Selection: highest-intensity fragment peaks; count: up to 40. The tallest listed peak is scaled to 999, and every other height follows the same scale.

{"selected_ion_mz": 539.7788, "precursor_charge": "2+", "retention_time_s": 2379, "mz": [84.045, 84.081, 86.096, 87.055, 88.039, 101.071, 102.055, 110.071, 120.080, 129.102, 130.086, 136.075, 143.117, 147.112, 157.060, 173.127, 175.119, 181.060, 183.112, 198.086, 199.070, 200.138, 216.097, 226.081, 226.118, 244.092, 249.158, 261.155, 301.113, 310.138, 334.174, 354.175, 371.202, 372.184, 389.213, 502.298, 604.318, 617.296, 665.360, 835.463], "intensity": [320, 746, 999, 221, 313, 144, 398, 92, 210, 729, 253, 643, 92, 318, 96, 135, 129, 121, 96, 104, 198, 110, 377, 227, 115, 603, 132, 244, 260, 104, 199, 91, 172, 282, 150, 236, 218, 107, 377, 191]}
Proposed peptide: NEGIYIQNK (confident)
Formula: C47H75N13O16; Monoisotopic mass: 1077.5455 Da; Bond coverage: 7 of 8; From protein: Major vault protein (MEDL_12087, A0A8S3QQT6); Species: Mytilus edulis; Measured neutral mass: 1077.543 Da
Peak identities: imm E-H2O 84.045, imm K-NH3 84.081, imm L/I 86.096, a1 87.055, imm Q 101.071, imm E 102.055, y1-H2O 129.102, y1-NH3 130.086, imm Y 136.075, y1 147.112, a2 216.097, b2-H2O 226.081, b2 244.092, y2 261.155, b3 301.113, GIY internal 334.174, y3-H2O 371.202, y3-NH3 372.184, y3 389.213, y4 502.298, y5 665.360, y7 835.463

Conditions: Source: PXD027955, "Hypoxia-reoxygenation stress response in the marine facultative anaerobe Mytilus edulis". Sampled organism(s): Mytilus edulis. Experimental condition: material: digestive gland mitochondria; extract: phosphoprotein enrichment; treatment: normoxic control. Cleavage enzyme: trypsin. Measured on Q Exactive.